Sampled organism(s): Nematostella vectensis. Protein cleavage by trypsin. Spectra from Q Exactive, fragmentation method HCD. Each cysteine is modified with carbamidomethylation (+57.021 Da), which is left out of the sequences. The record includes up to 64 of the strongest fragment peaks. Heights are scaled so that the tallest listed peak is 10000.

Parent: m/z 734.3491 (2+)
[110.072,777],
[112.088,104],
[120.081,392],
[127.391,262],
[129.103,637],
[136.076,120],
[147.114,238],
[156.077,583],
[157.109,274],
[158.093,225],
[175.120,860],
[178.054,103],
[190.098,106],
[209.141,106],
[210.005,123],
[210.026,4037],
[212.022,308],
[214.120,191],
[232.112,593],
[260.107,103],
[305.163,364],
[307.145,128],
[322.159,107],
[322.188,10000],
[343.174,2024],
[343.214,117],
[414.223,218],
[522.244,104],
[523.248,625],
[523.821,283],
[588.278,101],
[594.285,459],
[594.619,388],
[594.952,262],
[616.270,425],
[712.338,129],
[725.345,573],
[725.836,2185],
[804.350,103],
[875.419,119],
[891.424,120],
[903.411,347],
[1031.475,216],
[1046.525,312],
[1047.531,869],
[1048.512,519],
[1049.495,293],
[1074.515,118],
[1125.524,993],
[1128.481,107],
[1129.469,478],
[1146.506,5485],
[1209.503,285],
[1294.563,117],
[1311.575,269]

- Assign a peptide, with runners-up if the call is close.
  RADSGESTVQDFR 99%

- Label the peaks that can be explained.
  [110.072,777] ?,
[112.088,104] immonium R-NH3,
[120.081,392] immonium F,
[127.391,262] ?,
[129.103,637] ?,
[136.076,120] ?,
[147.114,238] ?,
[156.077,583] ?,
[157.109,274] y1-H2O,
[158.093,225] y1-NH3,
[175.120,860] y1,
[178.054,103] ?,
[190.098,106] ?,
[209.141,106] ?,
[210.005,123] ?,
[210.026,4037] ?,
[212.022,308] ?,
[214.120,191] ?,
[232.112,593] ?,
[260.107,103] ?,
[305.163,364] y2-NH3,
[307.145,128] ?,
[322.159,107] ?,
[322.188,10000] y2,
[343.174,2024] b3,
[343.214,117] ?,
[414.223,218] ?,
[522.244,104] ?,
[523.248,625] ?,
[523.821,283] ?,
[588.278,101] a6,
[594.285,459] ?,
[594.619,388] ?,
[594.952,262] ?,
[616.270,425] b6,
[712.338,129] ?,
[725.345,573] p-H2O++,
[725.836,2185] p-NH3++,
[804.350,103] b8,
[875.419,119] a9,
[891.424,120] ?,
[903.411,347] b9,
[1031.475,216] b10,
[1046.525,312] ?,
[1047.531,869] ?,
[1048.512,519] ?,
[1049.495,293] ?,
[1074.515,118] ?,
[1125.524,993] y10,
[1128.481,107] b11-H2O,
[1129.469,478] b11-NH3,
[1146.506,5485] b11,
[1209.503,285] ?,
[1294.563,117] y12-NH3,
[1311.575,269] y12

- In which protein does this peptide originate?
  Peptidase S1 domain-containing protein (NEMVEDRAFT_v1g218669, A7SWQ5), residues 67 to 79.

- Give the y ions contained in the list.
  y1, y2, y10 and y12.

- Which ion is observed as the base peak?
  The peak at m/z 322.188 comes from y2, that is, the last 2 residues (FR), charge 1+.